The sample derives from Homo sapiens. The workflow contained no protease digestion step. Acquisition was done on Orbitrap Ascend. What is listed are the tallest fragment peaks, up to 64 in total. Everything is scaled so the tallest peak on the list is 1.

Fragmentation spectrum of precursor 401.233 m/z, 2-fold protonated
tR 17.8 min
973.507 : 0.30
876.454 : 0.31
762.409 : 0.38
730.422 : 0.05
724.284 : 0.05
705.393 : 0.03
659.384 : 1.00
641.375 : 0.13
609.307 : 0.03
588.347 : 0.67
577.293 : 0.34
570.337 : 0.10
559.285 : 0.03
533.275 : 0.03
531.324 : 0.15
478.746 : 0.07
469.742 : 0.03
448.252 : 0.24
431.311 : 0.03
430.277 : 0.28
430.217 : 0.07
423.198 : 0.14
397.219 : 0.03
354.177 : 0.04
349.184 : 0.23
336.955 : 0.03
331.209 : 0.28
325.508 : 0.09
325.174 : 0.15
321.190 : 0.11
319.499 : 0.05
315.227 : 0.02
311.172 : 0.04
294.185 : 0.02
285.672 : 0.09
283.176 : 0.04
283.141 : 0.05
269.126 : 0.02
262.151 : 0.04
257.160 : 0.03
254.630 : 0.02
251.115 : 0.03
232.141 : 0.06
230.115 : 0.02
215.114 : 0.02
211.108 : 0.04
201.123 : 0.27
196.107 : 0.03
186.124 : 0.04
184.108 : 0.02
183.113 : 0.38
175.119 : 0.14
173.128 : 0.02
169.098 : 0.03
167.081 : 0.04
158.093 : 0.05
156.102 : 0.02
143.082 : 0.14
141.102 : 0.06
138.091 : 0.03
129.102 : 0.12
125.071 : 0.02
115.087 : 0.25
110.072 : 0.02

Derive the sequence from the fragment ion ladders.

The precursor ion (m/z 401.233, charge 2+) has a neutral mass of 800.451 Da.

The y ions, taken from the C-terminus, build up from water plus a proton (19.018):
y1 175.119: +156.101 = R
y2 232.141: +57.022 = G
y3 331.209: +99.068 = V
y4 430.277: +99.068 = V
y5 531.324: +101.047 = T
y6 588.347: +57.023 = G
y7 659.384: +71.037 = A
y8 730.422: +71.038 = A
Remaining mass between the last y ion and MH+: 71.04 = A

The matched sequence, AAAGTVVGR, has a theoretical mass of 800.450 Da.

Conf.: confident, 99%
Peak assignments: y1 (175.119), y2 (232.141), y3 (331.209), y4 (430.277), y5 (531.324), y6 (588.347), y7 (659.384), y8 (730.422), b2 (143.082), y1-17 (158.093), y2-17 (215.114), y5-18^2 (257.160), y6-18 (570.337), y6-18^2 (285.672), y7-18 (641.375), y7-18^2 (321.190), b2-18 (125.071), b3-18 (196.107), b5-18 (354.177), a2 (115.087), a3 (186.124), TV-28 internal (173.128), TV-18 internal (183.113), TV internal (201.123), AGT internal (230.115)
Another precursor seems to contribute: EVPNGKEVSSR (3+, m/z 401.21): y2 (262.151), y3 (349.184), y4 (448.252), y5 (577.293), y6 (705.393), y7 (762.409), y8 (876.454), y9 (973.507)